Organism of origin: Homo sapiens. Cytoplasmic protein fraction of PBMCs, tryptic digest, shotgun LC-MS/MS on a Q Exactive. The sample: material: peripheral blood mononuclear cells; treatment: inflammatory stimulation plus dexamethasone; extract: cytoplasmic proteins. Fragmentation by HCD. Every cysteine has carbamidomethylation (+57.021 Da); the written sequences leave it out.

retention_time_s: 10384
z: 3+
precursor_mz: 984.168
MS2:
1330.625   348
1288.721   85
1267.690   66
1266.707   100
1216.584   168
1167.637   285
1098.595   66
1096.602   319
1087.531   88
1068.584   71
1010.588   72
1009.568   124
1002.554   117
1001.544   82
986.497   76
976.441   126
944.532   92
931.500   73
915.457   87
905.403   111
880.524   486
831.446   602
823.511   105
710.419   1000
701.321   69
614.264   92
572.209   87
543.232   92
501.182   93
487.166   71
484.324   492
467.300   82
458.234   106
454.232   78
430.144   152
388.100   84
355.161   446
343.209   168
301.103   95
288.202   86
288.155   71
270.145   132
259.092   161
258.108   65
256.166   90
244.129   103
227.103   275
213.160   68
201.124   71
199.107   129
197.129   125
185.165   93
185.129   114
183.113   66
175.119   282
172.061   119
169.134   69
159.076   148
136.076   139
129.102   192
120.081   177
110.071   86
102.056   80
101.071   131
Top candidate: SSLAEEAARATENPEQVASEGLPEPVLR
Certainty: 0.98
Alternatives: none close
Modified residues: none
Protein's organism: Homo sapiens
Fragment annotation: 101.071 is imm Q | 102.056 is imm E | 159.076 is int. AS | 169.134 is int. PV-CO | 175.119 is y1 | 183.113 is int. SL-H2O | 185.129 is int. LA | 185.165 is int. VL-CO | 197.129 is int. PV | 199.107 is int. PE-CO | 201.124 is int. SL | 213.160 is int. VL | 227.103 is int. PE | 258.108 is int. EQ | 259.092 is int. EE | 270.145 is b3-H2O | 288.155 is b3 | 288.202 is y2 | 355.161 is int. PEQ | 454.232 is int. PEQV | 458.234 is b9(2+) | 467.300 is y4-NH3 | 484.324 is y4 | 710.419 is y6 | 823.511 is y7 | 880.524 is y8 | 915.457 is b9 | 986.497 is b10 | 1009.568 is y9 | 1087.531 is b11 | 1096.602 is y10 | 1167.637 is y11 | 1216.584 is b12 | 1266.707 is y12 | 1330.625 is b13